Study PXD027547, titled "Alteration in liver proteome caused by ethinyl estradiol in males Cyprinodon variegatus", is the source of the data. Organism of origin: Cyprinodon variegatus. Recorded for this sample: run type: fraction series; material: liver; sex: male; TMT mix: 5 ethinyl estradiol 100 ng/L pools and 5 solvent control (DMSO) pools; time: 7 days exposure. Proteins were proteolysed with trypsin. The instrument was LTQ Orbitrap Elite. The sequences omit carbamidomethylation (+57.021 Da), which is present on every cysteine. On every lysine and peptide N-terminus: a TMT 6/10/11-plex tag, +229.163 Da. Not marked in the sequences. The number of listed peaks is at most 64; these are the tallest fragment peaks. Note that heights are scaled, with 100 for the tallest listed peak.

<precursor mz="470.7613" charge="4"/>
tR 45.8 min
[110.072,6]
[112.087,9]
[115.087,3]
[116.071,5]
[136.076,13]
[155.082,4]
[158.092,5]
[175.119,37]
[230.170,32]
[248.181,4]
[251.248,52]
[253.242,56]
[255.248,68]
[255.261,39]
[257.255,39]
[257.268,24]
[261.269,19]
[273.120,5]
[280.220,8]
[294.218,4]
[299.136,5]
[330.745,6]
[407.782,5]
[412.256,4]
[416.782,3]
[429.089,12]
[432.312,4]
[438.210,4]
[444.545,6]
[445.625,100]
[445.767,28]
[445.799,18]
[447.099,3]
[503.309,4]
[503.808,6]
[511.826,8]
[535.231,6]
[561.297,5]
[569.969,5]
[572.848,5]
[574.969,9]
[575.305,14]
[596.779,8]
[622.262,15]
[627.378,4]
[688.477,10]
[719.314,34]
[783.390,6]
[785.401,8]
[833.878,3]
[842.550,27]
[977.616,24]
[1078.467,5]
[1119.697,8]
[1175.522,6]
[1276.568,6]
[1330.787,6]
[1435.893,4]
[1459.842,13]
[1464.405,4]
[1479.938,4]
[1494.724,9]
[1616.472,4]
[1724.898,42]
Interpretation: KTPGYRPSNMDR
ID confidence: almost certain
Modifications: only the fixed ones | Intensity explained: 27% | Backbone bonds with an ion: 9 of 11 | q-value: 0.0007 | Taxon: Cyprinodon variegatus
Fragment assignments:
ion	m/z
y1	175.119
y4	535.231
y5	622.262
y6	719.314
y7++	438.210
y10++	596.779
b1++	294.218
b2	688.477
b4	842.550
b5++	503.309
b9	1459.842
y1-NH3	158.092
y2-NH3	273.120
y9-NH3	1078.467
y10-NH3	1175.522
y11-NH3	1276.568
b6-NH3++	572.848
int. PSN	299.136
imm R-NH3	112.087
imm Y	136.076
tag ion	230.170